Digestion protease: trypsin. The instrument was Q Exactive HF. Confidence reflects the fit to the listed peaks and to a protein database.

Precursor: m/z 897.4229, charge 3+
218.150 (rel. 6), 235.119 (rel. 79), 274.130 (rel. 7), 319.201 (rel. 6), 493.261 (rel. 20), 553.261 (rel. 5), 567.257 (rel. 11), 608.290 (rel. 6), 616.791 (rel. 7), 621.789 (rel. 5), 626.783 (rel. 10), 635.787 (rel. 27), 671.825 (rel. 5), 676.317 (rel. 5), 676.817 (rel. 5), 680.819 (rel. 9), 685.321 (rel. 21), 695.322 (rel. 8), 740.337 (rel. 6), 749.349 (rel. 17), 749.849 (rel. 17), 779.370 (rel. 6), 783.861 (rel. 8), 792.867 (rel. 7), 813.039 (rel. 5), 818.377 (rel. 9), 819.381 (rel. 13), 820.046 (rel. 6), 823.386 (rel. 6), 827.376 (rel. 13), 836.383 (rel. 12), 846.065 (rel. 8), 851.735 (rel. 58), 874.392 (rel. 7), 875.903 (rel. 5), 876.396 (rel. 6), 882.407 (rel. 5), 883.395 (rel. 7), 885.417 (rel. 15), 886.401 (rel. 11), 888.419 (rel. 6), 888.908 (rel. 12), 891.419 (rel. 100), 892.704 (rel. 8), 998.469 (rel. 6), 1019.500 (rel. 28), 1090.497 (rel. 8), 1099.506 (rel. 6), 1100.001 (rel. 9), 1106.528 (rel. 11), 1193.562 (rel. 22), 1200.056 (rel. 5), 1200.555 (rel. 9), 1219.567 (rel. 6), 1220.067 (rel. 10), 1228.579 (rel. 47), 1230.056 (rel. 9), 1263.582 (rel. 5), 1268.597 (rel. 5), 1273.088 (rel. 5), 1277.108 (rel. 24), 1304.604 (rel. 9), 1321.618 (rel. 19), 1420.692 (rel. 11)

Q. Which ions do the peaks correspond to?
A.
y2 +AK	218.150
y3 +T	319.201
y5 +SS	493.261
y6 +D	608.290
y7 +S	695.322
y8 +Q	823.386
y10 +PV	1019.500
y11 +S	1106.528
y12 +S	1193.562
y13 +Q	1321.618
y14 +V	1420.692
y15++ +H	779.370
y23++	1200.056
y24++ +G	1228.579
y24+++	819.381
y25++ +P	1277.108
y25+++	851.735
b2 +HP	235.119
b8	874.392
b11++ +TAS	567.257
b12++ +H	635.787
b13++ +V	685.321
b14++ +Q	749.349
b15++ +S	792.867
b16++ +S	836.383
b19++ +PVQ	998.469
b21++ +SD	1099.506
y13-NH3	1304.604
y24-H2O++	1219.567
y24-NH3++	1220.067
y25-NH3++	1268.597
b3-H2O	274.130
b12-H2O++	626.783
b13-H2O++	676.317
b13-NH3++	676.817
b14-H2O++	740.337
b15-H2O++	783.861
b16-H2O++	827.376
b17-H2O++	875.903
b17-NH3++	876.396
b21-H2O++	1090.497
b25-H2O++	1263.582
p-H2O+++	891.419
b14++ M+1	749.849
b21++ M+1	1100.001
y23++ M+1	1200.555

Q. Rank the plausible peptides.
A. HPGSSHRDTASHVQSSPVQSDSSTAK, probability 0.99